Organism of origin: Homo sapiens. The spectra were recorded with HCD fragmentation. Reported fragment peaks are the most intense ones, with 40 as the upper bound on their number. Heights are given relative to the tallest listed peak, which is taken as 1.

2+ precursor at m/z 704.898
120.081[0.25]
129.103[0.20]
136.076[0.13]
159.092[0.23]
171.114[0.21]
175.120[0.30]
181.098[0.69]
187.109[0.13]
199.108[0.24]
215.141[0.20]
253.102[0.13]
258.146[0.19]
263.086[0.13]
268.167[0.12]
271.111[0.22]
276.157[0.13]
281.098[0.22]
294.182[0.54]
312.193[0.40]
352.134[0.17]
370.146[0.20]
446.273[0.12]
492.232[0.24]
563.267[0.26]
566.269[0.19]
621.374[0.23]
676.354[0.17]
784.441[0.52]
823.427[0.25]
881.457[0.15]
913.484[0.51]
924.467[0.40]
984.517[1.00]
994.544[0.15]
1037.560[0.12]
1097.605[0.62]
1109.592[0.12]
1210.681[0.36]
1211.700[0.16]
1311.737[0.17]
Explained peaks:
- y1 +R, 175.120
- y5, 621.374
- y6 +Y, 784.441
- y7 +E, 913.484
- y8 +A, 984.517
- y9 +L, 1097.605
- y10 +L, 1210.681
- y11 +T, 1311.737
- b2 +PT, 199.108
- b3 +L, 312.193
- b2-H2O, 181.098
- b3-H2O, 294.182
- a2, 171.114
- int TL, 215.141
- imm. Y, 136.076
Peptide call: PTLLAEYAYVLR (prob. 99%)
From protein: tRNA (guanine-N(7)-)-methyltransferase (METTL1, Q9UBP6)